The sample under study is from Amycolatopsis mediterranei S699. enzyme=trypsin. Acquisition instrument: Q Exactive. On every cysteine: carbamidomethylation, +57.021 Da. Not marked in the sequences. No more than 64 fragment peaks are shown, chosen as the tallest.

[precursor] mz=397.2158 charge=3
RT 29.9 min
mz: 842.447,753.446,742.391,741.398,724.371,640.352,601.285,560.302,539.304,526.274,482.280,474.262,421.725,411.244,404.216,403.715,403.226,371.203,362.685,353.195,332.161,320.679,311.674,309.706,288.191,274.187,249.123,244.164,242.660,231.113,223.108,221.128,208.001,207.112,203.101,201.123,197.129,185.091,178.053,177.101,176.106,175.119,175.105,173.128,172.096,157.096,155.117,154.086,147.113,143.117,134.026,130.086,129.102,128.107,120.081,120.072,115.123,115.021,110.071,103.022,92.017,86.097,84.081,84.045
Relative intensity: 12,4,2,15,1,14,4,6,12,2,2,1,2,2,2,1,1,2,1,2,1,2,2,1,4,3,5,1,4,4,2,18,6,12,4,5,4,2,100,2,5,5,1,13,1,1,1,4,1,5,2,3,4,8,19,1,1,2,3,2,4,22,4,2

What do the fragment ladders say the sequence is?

The precursor at m/z 397.2158, charge 3+, has a neutral mass of 1188.626 Da.

y series, C-terminal end first, starting from the mass of water plus a proton (19.018):
y1 175.119: +156.101 = R
y2 274.187: +99.068 = V
y3 411.244: +137.057 = H
y4 482.280: +71.036 = A
y5 539.304: +57.024 = G
y6 640.352: +101.048 = T
y7 741.398: +101.046 = T
y8 842.447: +101.049 = T
End of the y ladder to MH+: 347.19 = an open gap

These singly charged ions give only part of the sequence: <gap 347.19>TTTGAHVR.

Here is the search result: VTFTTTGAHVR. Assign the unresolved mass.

347.19: VTF, 347.185 by calculation
The peptide's calculated mass is 1188.625 Da.

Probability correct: 99%
Annotation: 110.071 (Imm-H) | 120.081 (Imm-F) | 173.128 (a2) | 175.119 (y1) | 201.123 (b2) | 274.187 (y2) | 311.674 (y6-H2O++) | 320.679 (y6++) | 371.203 (y7++) | 411.244 (y3) | 421.725 (y8++) | 482.280 (y4) | 539.304 (y5) | 640.352 (y6) | 724.371 (y7-NH3) | 741.398 (y7) | 842.447 (y8)